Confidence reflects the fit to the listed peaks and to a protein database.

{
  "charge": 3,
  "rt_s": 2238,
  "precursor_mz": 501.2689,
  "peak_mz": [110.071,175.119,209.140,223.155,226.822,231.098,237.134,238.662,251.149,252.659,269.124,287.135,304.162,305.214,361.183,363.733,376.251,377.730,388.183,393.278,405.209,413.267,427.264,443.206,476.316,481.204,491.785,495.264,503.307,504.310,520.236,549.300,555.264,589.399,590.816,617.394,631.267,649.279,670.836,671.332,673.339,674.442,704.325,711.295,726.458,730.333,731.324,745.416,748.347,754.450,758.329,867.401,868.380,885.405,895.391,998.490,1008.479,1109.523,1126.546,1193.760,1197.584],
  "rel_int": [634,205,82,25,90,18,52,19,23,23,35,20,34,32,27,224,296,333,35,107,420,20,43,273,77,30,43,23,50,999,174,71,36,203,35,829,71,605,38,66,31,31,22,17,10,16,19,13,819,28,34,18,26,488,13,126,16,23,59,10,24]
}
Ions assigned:
110.071 → Imm-H
175.119 → y1
209.140 → HV-CO internal
223.155 → IH-CO internal
231.098 → TE internal
237.134 → HV internal
251.149 → IH internal
287.135 → y2-NH3
304.162 → y2
305.214 → intact tag
376.251 → b1
377.730 → b4++
388.183 → y3-NH3
405.209 → y3
427.264 → b5++
443.206 → y7++
476.316 → a2
481.204 → HVED internal
491.785 → b6++
495.264 → parent-H2O+++
504.310 → b2
520.236 → y4
549.300 → b7++
555.264 → y9-NH3++
589.399 → a3
590.816 → b8-H2O++
617.394 → b3
631.267 → y5-H2O
649.279 → y5
726.458 → a4
730.333 → y6-H2O
731.324 → y6-NH3
748.347 → y6
754.450 → b4
867.401 → y7-H2O
868.380 → y7-NH3
885.405 → y7
998.490 → y8
1109.523 → y9-NH3
1126.546 → y9
Peptide matches:
* (tmtpro)-AQIHVEDTER (firm)
Calculated mass: 1500.7857 Da
Precursor mass error: -0.6 ppm
Share of listed intensity explained: 89%
Bonds covered: 9 of 9
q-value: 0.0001
Order not fixed by the main ion series: none

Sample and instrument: Proteins were subjected to digestion with trypsin. Note that the instrument was Orbitrap Fusion Lumos.